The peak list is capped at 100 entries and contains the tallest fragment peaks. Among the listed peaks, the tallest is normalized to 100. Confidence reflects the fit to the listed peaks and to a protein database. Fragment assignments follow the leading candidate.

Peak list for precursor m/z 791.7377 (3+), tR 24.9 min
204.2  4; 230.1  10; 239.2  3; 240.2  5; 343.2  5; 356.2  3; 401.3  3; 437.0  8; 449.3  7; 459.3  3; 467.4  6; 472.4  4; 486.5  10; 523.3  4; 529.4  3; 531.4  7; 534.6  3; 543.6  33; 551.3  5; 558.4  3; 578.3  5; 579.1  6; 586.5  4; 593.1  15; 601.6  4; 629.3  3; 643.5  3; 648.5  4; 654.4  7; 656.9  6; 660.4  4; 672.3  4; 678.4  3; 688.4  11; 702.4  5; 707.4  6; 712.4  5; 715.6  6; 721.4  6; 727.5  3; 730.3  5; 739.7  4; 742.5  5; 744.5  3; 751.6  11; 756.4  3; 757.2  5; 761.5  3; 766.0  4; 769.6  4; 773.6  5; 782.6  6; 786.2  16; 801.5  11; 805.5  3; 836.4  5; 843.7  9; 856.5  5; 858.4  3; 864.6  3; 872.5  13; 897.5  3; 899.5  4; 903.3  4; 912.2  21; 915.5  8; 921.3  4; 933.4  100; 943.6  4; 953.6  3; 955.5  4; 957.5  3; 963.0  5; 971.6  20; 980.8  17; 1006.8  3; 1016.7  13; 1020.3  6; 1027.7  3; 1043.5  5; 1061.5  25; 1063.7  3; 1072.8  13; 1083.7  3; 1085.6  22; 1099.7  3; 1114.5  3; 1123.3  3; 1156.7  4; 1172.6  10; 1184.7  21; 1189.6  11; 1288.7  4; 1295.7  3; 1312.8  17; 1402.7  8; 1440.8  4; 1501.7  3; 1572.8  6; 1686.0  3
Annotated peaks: 933.4 y9+, 543.6 b10++, 1061.5 y10+, 1085.6 b10+ or b20++, 912.2 y17++, 1184.7 b11+, 971.6 b9+, 1312.8 b12+, 980.8 y18++, 593.1 b11++, 872.5 b8+, 1072.8 y20++, 688.4 b6+, 751.6 y14++, 1189.6 y11+, 801.5 b7+, 230.1 b2+, 1172.6 y11-NH3+, 486.5 b9++, 843.7 y16++, 915.5 y9-H2O+, 1402.7 y13+, 449.3 y5+, 707.4 y7+, 656.9 b12++, 1572.8 y15+, 836.4 y8+, 551.3 b5+, 343.2 b3+, 1043.5 y10-H2O+, 963.0 b17++, 578.3 y6+, 769.6 b14++, 1440.8 b13+, 1288.7 y12+, 204.2 y2+, 660.4 a6+, 1686.0 y16+, 1501.7 y14+, 1295.7 b12-NH3+, 953.6 b9-H2O+
Proposed sequence: TQIAHHLAVNVQKPEEEGGMGK
Confidence: 99%
Mods: none
Formula: C101H165N31O33S
Calculated monoisotopic mass: 2372.1907 Da
Bond coverage: 17 of 21
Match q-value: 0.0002
Observed mass: 2372.191 Da
Residues the ladder does not order: T1-Q2, G18-M20, G21-K22

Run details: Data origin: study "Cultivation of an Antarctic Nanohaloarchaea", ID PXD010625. Sample details: run type: fraction series; organism: Candidatus Nanohaloarchaeum antarcticus with Halorubrum lacusprofundi (enrichment co-culture); material: cells (whole cell protein extract); extract: SDS-PAGE gel slice, in-gel trypsin digest; fraction: gel slice below 52 kDa. Digested with trypsin. Which instrument? Orbitrap Fusion Lumos. Fragment tolerance: 0.5 m/z.